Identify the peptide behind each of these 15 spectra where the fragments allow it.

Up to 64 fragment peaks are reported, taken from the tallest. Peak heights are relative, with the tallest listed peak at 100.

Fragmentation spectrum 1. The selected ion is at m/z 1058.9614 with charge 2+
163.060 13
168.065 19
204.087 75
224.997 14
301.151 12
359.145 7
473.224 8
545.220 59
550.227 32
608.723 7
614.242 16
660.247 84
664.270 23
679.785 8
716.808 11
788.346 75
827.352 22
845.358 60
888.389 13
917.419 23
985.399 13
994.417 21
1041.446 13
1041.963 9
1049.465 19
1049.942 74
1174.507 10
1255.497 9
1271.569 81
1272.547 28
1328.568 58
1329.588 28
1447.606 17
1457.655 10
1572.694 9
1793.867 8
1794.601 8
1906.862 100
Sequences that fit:
1. KGDEDDKGPPC(cam)GPVNC(cam)NEK selected as M+1, 0.99
Theoretical neutral mass: 2114.8997 Da | Cleavages seen: 11 of 18 | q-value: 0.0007 | Source protein: Proteasome activator complex subunit 1 (Psme1, P97371) | Position in protein: 91-109
What each peak is: 660.25 is b6; 1271.57 is y11; 788.35 is b7; 1049.94 is precursor-17(2+); 845.36 is b8; 545.22 is b5; 1328.57 is y12; 550.23 is y4; 917.42 is y8; 664.27 is y5; 827.35 is b8-18; 994.42 is y18(2+); 1049.47 is precursor-18(2+); 985.40 is b18(2+); 301.15 is b3; 1174.51 is y10

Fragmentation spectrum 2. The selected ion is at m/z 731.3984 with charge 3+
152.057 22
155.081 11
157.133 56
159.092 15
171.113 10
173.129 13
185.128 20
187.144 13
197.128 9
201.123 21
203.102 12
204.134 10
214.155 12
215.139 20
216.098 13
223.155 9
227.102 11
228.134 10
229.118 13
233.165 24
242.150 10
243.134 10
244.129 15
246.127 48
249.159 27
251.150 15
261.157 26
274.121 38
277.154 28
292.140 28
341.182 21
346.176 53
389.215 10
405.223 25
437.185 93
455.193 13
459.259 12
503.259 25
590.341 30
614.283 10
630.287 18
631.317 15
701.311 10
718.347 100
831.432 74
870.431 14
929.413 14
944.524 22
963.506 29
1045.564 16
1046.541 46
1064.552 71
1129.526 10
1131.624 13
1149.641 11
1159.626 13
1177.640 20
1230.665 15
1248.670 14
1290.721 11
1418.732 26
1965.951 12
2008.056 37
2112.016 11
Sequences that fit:
1. (cam)-ALPGHLKPFETLLSQNQGGK, 0.35
2. ALPGH(cam)LKPFETLLSQNQGGK, 0.30
3. ALPGHLK(cam)PFETLLSQNQGGK, 0.05
Localization is not certain.
What each peak is (first sequence): 718.35 is y7; 831.43 is y8; 292.14 is int(PGH); 1418.73 is y13; 261.16 is y3; 405.22 is int(LPGH); 503.26 is y5; 944.52 is y9; 1045.56 is y10; 244.13 is y3-17; 631.32 is y6; 1230.67 is b11-18; 1248.67 is b11; 214.16 is a2; 242.15 is b2; 204.13 is y2; 614.28 is y6-17; 389.22 is y4

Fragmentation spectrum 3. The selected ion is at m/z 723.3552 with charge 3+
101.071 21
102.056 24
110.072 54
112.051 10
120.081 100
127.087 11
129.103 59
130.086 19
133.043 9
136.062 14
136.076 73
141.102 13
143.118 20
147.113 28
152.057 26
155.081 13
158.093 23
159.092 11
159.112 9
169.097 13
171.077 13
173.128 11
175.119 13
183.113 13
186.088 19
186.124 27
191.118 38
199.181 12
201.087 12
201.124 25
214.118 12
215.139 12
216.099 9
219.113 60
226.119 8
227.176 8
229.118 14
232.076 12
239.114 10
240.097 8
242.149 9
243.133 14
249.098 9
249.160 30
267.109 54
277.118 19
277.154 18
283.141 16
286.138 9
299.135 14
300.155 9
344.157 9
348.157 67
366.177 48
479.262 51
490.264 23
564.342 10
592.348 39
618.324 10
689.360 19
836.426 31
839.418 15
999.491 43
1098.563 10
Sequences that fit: unidentified

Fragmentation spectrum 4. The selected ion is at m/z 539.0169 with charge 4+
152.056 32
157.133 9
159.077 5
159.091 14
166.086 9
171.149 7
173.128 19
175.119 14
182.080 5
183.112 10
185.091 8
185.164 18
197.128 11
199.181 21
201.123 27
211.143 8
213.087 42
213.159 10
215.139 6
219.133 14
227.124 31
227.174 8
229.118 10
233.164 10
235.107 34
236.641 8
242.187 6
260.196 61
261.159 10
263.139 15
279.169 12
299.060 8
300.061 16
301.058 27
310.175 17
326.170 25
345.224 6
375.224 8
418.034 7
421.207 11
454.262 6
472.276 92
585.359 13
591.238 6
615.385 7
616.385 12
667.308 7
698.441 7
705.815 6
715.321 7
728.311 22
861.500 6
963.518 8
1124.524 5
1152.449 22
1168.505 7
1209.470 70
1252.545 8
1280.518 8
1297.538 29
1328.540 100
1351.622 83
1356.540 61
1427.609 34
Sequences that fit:
1. IVFENPDPSDGFVLIPDLK, carrying a calcium ion in place of two protons (+37.947 Da) at an undetermined site, 0.90
Source protein: m7GpppX diphosphatase (Dcps, Q9DAR7) | Position in protein: 188-206
What each peak is: 1328.54 is a12; 472.28 is y4; 1209.47 is b11; 1356.54 is b12; 260.20 is y2; 326.17 is int(IPD); 1152.45 is b10; 185.16 is a2; 585.36 is y5; 213.16 is b2; 236.64 is y4(2+); 375.22 is y3; 698.44 is y6; 242.19 is y2-18; 454.26 is y4-18

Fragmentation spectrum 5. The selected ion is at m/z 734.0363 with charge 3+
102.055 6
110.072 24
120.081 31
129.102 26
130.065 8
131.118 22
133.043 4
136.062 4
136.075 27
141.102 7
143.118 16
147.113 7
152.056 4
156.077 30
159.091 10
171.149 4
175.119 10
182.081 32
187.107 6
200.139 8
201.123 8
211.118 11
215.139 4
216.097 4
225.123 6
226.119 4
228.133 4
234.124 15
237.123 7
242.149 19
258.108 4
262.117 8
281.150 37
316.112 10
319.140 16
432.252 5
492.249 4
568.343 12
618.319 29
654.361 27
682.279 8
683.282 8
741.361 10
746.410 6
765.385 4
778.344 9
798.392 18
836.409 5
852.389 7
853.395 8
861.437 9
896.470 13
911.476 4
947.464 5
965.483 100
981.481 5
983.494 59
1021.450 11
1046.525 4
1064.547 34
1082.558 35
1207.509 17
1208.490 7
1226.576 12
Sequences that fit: no peptide assigned

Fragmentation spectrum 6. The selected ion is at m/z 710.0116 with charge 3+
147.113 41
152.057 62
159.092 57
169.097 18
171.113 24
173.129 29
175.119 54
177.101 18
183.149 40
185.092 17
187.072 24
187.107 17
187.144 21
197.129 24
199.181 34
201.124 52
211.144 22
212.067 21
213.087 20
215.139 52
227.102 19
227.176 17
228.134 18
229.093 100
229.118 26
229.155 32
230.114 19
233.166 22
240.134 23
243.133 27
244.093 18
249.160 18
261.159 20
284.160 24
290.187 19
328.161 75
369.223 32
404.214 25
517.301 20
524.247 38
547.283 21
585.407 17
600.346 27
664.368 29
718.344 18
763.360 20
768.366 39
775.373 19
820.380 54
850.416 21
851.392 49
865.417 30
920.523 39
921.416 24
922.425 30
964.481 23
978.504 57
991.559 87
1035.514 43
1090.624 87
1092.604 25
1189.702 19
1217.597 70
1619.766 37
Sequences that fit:
1. LGEHN(deam)IDALEGGEQFIDAAK, 0.80
What each peak is: 201.12 is y2-17; 851.39 is b8; 1035.51 is y10; 147.11 is y1; 664.37 is y6; 404.21 is y4; 171.11 is b2; 964.48 is b9; 517.30 is y5

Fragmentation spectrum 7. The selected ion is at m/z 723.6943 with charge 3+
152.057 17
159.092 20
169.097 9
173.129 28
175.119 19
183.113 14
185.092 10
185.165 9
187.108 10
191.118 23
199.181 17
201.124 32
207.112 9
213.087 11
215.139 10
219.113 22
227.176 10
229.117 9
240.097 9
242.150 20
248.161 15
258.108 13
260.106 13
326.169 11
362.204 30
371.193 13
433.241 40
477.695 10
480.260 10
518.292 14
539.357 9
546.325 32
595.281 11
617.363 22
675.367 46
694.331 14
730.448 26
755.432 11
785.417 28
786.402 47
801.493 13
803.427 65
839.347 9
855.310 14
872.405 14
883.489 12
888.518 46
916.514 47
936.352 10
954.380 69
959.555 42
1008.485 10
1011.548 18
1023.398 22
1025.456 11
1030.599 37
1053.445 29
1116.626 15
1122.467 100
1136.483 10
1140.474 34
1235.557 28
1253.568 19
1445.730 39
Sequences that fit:
1. VSVH(cam)DEDDVSLIQELANTK, 0.70
What each peak is: 1122.47 is b10-18; 954.38 is b8; 803.43 is y7; 916.51 is y8; 786.40 is y7-17; 675.37 is y6; 433.24 is y4; 1140.47 is b10; 546.33 is y5; 201.12 is int(SL); 362.20 is y3; 1053.45 is b9; 1235.56 is b11-18; 173.13 is int(SL-28); 785.42 is y7-18; 242.15 is int(IQ); 1253.57 is b11; 199.18 is int(LI-28); 1116.63 is y10; 248.16 is y2; 183.11 is int(SL-18); 258.11 is int(QE); 371.19 is int(IQE); 1025.46 is a9; 595.28 is b5; 187.11 is b2; 480.26 is b4; 227.18 is int(LI); 477.70 is b8(2+); 240.10 is int(QE-18); 839.35 is b7; 169.10 is b2-18

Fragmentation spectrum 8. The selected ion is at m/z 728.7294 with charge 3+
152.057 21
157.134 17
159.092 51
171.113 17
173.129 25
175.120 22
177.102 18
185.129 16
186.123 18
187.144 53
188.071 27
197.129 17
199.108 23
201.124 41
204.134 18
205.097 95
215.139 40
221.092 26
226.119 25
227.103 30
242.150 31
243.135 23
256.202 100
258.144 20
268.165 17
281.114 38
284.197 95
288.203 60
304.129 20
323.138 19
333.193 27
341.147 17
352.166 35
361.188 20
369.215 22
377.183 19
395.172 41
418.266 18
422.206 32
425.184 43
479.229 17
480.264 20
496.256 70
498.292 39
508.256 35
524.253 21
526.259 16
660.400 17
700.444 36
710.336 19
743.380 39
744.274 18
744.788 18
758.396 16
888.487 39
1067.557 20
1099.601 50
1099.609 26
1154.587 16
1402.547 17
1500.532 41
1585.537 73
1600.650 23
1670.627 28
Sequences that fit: no reliable match

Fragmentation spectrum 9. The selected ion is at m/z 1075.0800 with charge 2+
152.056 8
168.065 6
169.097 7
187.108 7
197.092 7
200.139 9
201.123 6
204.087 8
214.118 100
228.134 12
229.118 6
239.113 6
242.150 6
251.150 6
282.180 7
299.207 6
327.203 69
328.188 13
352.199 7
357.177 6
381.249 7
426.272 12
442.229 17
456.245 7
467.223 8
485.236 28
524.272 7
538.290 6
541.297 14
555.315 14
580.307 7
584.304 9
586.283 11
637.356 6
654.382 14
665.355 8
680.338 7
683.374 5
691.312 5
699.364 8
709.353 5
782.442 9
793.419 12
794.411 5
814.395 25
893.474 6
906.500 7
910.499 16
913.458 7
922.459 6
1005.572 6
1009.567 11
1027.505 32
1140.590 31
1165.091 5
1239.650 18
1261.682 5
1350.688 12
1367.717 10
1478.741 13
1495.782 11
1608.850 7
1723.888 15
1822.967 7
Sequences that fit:
1. VNIVDLQQVINVDLTHIES, 0.99
Theoretical neutral mass: 2148.1426 Da | Cleavages seen: 14 of 18 | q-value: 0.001 | Source protein: E3 UFM1-protein ligase 1 (Ufl1, Q8CCJ3) | Position in protein: 77-95
What each peak is: 214.12 is b2; 327.20 is b3; 1027.51 is y9; 1140.59 is y10; 485.24 is y4; 814.40 is y7; 1239.65 is y11; 442.23 is int(NIVD); 910.50 is b8; 1723.89 is y15; 654.38 is b6; 541.30 is b5; 1478.74 is y13-17; 328.19 is int(IVD); 228.13 is int(NI); 426.27 is b4; 1350.69 is y12-17; 586.28 is y5; 1009.57 is b9; 1495.78 is y13; 1367.72 is y12; 200.14 is int(NI-28); 782.44 is b7; 467.22 is y4-18; 699.36 is y6; 1822.97 is y16; 352.20 is int(LTH); 197.09 is b2-17; 524.27 is b5-17; 456.25 is int(VDLQ); 913.46 is y8; 1608.85 is y14; 229.12 is int(DL); 893.47 is b8-17; 299.21 is a3; 357.18 is int(DLQ); 251.15 is int(HI); 242.15 is int(LQ); 637.36 is b6-17; 239.11 is int(TH); 201.12 is int(DL-28)

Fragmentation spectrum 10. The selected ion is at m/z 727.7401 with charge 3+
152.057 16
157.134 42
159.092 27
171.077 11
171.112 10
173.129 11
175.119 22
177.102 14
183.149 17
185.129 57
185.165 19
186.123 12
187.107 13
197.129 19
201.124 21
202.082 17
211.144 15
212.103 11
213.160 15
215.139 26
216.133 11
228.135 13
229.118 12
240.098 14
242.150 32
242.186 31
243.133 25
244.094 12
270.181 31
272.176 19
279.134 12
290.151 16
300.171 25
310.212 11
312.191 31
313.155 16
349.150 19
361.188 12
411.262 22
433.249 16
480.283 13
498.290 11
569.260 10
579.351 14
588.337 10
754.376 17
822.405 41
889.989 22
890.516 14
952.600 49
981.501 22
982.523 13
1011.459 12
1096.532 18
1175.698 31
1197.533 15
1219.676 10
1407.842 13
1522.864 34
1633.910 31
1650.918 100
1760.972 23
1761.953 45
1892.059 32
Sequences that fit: unknown

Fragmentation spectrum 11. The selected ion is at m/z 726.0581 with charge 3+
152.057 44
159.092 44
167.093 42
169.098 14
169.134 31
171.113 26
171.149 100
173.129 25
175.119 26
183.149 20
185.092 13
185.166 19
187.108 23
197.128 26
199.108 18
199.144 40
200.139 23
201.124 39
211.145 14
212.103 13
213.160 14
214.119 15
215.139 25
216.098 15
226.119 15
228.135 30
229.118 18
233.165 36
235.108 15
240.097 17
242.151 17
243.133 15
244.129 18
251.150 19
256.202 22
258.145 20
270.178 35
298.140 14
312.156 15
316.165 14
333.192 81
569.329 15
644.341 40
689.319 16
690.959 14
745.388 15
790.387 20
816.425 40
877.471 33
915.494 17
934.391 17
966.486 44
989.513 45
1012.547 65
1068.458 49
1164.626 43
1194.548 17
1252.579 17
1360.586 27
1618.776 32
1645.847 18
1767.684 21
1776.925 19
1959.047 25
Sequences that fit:
1. VVDSLQLTGTKPVATPVDWK + a sodium ion in place of a proton (+21.982 Da) (site open), 0.40
What each peak is: 171.15 is a2; 333.19 is y2; 1012.55 is y9; 989.51 is y18(2+); 159.09 is immonium W; 1164.63 is b11; 816.43 is y7; 199.14 is b2; 644.34 is y5; 915.49 is y8; 745.39 is y6; 312.16 is int(PVD); 216.10 is y3-17(2+); 316.17 is y2-17

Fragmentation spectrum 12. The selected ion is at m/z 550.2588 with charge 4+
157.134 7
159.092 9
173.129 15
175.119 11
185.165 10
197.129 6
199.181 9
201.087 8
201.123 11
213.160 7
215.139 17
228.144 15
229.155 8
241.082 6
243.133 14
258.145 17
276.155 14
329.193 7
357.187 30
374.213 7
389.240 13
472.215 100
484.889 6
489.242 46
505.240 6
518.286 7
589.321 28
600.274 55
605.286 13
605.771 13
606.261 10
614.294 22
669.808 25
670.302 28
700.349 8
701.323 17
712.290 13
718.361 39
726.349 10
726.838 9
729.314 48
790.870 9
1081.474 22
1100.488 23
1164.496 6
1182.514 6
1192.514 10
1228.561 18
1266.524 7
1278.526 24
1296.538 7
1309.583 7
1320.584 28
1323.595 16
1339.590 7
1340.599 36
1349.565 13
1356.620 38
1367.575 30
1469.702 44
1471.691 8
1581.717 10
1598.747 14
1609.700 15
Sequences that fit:
1. RAEDQELESLSAIEAELEK, carrying a calcium ion in place of two protons (+37.947 Da) at an undetermined site, 0.90
Source protein: Chromogranin-A (Chga, P26339) | Position in protein: 434-452
What each peak is: 472.22 is b4; 600.27 is b5; 729.31 is b6; 1469.70 is y13; 718.36 is y6; 1356.62 is y12; 1367.58 is b12; 357.19 is b3; 589.32 is y5; 670.30 is y12-17(2+); 669.81 is y12-18(2+); 1278.53 is b11-18; 215.14 is int(EL-28); 701.32 is a6; 258.15 is y2-18; 173.13 is int(SL-28); 228.14 is b2; 1609.70 is b14; 276.16 is y2; 1598.75 is y14; 243.13 is int(EL); 389.24 is y3; 712.29 is b6-17; 1349.57 is b12-18; 201.12 is int(SL); 726.35 is y13-18(2+); 1581.72 is y14-17; 726.84 is y13-17(2+); 790.87 is y14-18(2+); 700.35 is y6-18; 201.09 is int(AE); 329.19 is a3; 1296.54 is b11; 518.29 is y4; 1339.59 is y12-17

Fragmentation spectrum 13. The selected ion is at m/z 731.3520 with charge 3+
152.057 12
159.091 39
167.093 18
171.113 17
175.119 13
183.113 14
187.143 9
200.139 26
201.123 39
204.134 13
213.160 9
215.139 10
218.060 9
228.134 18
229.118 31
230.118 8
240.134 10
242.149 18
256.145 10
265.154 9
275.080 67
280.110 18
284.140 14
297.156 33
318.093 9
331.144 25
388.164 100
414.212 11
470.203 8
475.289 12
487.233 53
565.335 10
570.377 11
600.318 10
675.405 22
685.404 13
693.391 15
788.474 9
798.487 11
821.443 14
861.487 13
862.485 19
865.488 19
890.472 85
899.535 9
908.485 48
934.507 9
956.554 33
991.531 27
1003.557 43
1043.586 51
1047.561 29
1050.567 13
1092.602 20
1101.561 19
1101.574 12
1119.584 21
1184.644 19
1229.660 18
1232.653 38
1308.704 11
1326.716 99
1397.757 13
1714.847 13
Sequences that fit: none found

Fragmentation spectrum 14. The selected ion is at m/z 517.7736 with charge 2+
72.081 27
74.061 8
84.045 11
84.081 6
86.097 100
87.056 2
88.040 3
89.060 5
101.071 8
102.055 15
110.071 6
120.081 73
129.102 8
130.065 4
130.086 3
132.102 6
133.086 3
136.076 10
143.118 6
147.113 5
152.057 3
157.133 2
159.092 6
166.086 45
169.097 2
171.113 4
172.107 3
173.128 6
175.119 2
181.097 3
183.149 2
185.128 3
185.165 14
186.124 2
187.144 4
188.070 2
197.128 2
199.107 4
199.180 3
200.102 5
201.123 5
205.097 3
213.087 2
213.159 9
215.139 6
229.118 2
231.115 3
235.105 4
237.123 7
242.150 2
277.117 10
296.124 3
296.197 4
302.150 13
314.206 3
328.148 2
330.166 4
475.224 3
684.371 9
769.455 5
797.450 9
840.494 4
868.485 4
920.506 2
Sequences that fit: no reliable match

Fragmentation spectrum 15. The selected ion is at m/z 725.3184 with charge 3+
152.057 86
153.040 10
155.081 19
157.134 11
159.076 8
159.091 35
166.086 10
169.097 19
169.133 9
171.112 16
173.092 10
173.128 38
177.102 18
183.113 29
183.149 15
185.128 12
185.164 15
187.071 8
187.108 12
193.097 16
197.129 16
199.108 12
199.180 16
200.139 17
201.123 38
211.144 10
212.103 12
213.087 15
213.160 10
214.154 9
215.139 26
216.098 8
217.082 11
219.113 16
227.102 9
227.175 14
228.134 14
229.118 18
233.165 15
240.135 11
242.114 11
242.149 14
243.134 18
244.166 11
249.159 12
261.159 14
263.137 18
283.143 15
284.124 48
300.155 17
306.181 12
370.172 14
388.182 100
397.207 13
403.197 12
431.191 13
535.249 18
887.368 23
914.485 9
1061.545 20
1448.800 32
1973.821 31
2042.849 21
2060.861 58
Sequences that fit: not identified

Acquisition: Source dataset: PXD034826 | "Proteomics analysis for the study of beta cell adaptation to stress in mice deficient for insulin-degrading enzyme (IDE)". The sample was obtained from Mus musculus. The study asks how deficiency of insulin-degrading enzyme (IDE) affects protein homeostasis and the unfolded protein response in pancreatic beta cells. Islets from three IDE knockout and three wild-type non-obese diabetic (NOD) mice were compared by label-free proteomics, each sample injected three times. Protease used: trypsin. Spectrometer: timsTOF. Note that fragments of known charge are reported as if singly charged.